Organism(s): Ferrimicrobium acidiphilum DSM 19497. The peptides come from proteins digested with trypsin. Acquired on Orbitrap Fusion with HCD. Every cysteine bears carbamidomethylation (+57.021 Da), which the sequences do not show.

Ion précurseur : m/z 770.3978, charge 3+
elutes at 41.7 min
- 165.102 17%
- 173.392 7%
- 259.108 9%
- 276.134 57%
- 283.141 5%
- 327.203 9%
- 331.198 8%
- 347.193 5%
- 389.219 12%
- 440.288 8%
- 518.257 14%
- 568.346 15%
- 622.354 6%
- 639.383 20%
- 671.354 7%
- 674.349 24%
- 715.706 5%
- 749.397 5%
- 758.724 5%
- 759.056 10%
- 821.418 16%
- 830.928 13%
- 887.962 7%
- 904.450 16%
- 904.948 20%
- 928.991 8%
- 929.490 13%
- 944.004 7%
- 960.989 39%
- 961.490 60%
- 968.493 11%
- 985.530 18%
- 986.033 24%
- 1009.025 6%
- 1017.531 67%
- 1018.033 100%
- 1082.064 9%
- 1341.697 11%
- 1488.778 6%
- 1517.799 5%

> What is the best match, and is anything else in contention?
FQILM(ox)YRPLYFFGVGNKAE, high

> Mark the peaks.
[(259.108, "b2-17"), (276.134, "b2"), (347.193, "y3"), (389.219, "b3"), (518.257, "y5"), (671.354, "b10^2+"), (674.349, "y7"), (749.397, "y13^2+"), (821.418, "y8"), (830.928, "y14^2+"), (887.962, "b14-17^2+"), (904.450, "y15^2+"), (904.948, "y15^2+ iso1"), (928.991, "y16-64^2+"), (929.490, "y16-64^2+ iso1"), (960.989, "y16^2+"), (961.490, "y16^2+ iso1"), (968.493, "b7"), (985.530, "y17-64^2+"), (986.033, "y17-64^2+ iso1"), (1009.025, "y17-17^2+"), (1017.531, "y17^2+"), (1018.033, "y17^2+ iso1"), (1341.697, "b10"), (1488.778, "b11")]

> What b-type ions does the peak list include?
b2, b3, b7, b10 and b11.

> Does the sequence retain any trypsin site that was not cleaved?
Total missed: 1 (after K17).

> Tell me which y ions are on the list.
y3, y5, y7, y8, y13, y14, y15, y16 and y17.

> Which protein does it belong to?
Periplasmic oligopeptide-binding protein (oppA, A0A0D8FXN5), residues 89 to 107.